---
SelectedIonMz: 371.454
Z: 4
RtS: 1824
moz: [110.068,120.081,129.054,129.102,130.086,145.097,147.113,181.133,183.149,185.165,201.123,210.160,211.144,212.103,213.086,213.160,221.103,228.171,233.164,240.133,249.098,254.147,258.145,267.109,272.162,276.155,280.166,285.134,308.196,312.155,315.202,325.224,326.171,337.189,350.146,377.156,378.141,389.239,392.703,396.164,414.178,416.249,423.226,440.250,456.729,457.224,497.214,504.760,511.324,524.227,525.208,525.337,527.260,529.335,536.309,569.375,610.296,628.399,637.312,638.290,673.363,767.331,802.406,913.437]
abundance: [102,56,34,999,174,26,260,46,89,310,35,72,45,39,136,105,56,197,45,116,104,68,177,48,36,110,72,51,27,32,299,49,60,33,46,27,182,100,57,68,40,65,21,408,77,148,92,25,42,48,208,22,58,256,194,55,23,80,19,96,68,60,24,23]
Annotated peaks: 147.113 y1+, 276.155 y2+, 389.239 y3+, 536.309 y4+, 673.363 y5+, 337.189 y5++, 802.406 y6+, 228.171 b2+, 325.224 b3+, 440.250 b4+, 129.102 y1-H2O+, 130.086 y1-NH3+, 258.145 y2-H2O+, 392.703 y6-H2O++, 913.437 y7-NH3+, 456.729 y7-H2O++, 457.224 y7-NH3++, 210.160 b2-H2O+, 211.144 b2-NH3+, 308.196 b3-NH3+, 423.226 b4-NH3+, 312.155 int VPD, 326.171 int PDL, 396.164 int EHF-H2O, 414.178 int EHF, 527.260 int EHFI, 120.081 imm(F)
Best match: KVPDLQEHFIEK
Confidence: 0.99
Modifications: none
Elemental formula: C68H107N17O20
Calculated mass: 1481.7878 Da
Explained intensity: 53%
Precursor neutral mass: 1481.787 Da
Order not shown by the fragments: K1-V2, L5-Q6

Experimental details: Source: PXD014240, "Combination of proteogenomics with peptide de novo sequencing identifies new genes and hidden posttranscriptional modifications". This sample is of Sordaria macrospora origin. Conditions of this sample: strain: R19027 (wild type); genotype: wild type; genome: PRJNA391581; material: mycelium; time: 7 days; medium: BMM liquid medium; method: trypsin digestion, pH 8. The protein sample was treated with trypsin for digestion.